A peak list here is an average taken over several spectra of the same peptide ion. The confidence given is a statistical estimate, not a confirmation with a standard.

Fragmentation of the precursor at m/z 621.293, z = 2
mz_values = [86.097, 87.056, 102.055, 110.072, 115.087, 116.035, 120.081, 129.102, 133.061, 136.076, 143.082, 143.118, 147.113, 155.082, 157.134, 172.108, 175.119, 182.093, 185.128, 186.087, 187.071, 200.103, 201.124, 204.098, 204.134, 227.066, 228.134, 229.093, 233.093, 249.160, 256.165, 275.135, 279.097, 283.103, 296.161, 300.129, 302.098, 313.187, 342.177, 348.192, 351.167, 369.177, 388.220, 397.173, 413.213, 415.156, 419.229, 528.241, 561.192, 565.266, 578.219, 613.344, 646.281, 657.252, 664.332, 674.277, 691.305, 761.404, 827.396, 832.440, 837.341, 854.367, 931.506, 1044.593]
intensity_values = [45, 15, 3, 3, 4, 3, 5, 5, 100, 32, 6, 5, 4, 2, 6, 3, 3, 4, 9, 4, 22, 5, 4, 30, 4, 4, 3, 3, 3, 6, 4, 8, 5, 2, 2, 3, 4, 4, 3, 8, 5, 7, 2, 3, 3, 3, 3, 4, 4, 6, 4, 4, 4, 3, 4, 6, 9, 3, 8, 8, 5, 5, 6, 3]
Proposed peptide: YDANNIYLAAN (0.99)
Formula: C55H80N14O19; Calculated monoisotopic mass: 1240.5724 Da; Protein match: Outer membrane porin F (ompF, P02931); Location: 242-252; Protein's organism: Escherichia coli
Peak identities: y1 133.06 | immonium L/I 86.10 | immonium Y 136.08 | y2 204.10 | y2-NH3 187.07 | immonium N 87.06 | b6 691.31 | internal-LA 185.13 | internal-YLA 348.19 | y3 275.14 | internal-AA 143.08 | internal-LA-CO 157.13 | b6-NH3 674.28 | b7-NH3 837.34 | b2 279.10 | b7 854.37 | b5 578.22 | b5-NH3 561.19 | internal-AA-CO 115.09 | internal-LAA 256.17 | y2-H2O 186.09 | internal-ANN 300.13 | internal-NNI 342.18 | internal-NN 229.09 | internal-ANNI 413.21 | internal-YLAA 419.23 | internal-DANN 415.16 | internal-NI 228.13 | y1-NH3 116.04 | y4 388.22

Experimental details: In terms of species, the sample is from Escherichia coli. Fragmentation was done with HCD.